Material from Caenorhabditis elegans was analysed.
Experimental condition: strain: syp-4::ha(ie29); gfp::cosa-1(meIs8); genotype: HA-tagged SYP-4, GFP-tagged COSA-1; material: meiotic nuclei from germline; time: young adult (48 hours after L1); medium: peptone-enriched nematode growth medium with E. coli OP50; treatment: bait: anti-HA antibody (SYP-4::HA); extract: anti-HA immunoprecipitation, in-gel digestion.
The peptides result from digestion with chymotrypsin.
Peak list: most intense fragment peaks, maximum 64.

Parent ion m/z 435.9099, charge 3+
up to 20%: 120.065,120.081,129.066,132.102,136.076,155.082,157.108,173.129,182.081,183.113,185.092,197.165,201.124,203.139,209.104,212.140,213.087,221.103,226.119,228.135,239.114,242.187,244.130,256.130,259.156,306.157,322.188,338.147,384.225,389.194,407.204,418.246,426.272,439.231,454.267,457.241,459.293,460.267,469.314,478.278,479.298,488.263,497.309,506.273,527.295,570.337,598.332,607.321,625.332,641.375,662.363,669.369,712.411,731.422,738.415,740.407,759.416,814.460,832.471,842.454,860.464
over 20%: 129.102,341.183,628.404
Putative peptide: AGVPDKIPAHTVT
Est. probability: 0.90
Monoisotopic mass: 1304.7089 Da
Intensity explained: 10%
Organism: Caenorhabditis elegans
Precursor neutral mass: 1304.708 Da
Cleavage: one end was not made by the enzyme
Order not fixed by the main ion series: A1-G2, P4-K6, P8-A9, H10-V12
Fragment assignments: y1 (120.07), y4 (457.24), y6 (625.33), y7 (738.42), b2 (129.07), b3 (228.14), y2-H2O (201.12), y4-H2O (439.23), y6-H2O (607.32)